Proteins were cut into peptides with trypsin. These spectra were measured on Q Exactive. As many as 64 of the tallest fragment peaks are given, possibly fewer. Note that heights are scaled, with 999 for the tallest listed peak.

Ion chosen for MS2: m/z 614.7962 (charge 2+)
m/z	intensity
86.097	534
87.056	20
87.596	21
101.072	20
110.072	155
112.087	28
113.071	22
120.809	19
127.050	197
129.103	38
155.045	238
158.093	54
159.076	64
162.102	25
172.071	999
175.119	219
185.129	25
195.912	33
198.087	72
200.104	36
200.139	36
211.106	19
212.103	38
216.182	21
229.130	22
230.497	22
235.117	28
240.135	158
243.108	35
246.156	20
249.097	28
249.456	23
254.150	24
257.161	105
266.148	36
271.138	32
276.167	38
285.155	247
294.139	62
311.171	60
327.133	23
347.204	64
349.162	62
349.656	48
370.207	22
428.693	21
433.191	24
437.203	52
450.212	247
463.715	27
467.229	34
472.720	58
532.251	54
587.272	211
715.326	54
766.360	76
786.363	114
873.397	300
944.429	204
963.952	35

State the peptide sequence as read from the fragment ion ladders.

The uncharged mass of the precursor at m/z 614.7962 (2+) is 1227.578 Da.

y ions read from the C-terminal end; the starting point is water plus a proton (19.018):
y1 175.119: +156.101 = R
y2 276.167: +101.048 = T
y3 347.204: +71.037 = A
y4 450.212: +103.008 = C
y5 587.272: +137.060 = H
y6 715.326: +128.054 = Q
y7 786.363: +71.037 = A
y8 873.397: +87.034 = S
y9 944.429: +71.032 = A
From the final y ion to the whole peptide (MH+): 284.16 = a mass that would fit Q + R

From the N-terminus, the b series, with one proton (1.007) as its origin:
b2 172.071: +171.064 = a mass that would fit G + N
b3 285.155: +113.084 = L/I

So far the sequence reads [171.064]LASAQHCATR, with masses in place of the unread parts. I and L are not distinguished.

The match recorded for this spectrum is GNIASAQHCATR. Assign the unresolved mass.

171.064: GN, 171.064 by calculation
Its calculated mass is 1227.578 Da, and the precursor gives 1227.578.

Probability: 99%
Labelled peaks:
mz,ion
172.071,b2
86.097,immonium L/I
873.397,y8
450.212,y4
285.155,b3
155.045,b2-NH3
175.119,y1
587.272,y5
944.429,y9
110.072,immonium H
786.363,y7
257.161,a3
159.076,internal AS
347.204,y3
349.162,y6-H2O(2+)
472.720,y9(2+)
158.093,y1-NH3
715.326,y6
437.203,y8(2+)
349.656,y6-NH3(2+)
276.167,y2
200.104,internal AQ
112.087,immonium R-NH3
463.715,y9-H2O(2+)
185.129,internal IA
433.191,y4-NH3
428.693,y8-NH3(2+)
101.072,immonium Q
87.056,immonium N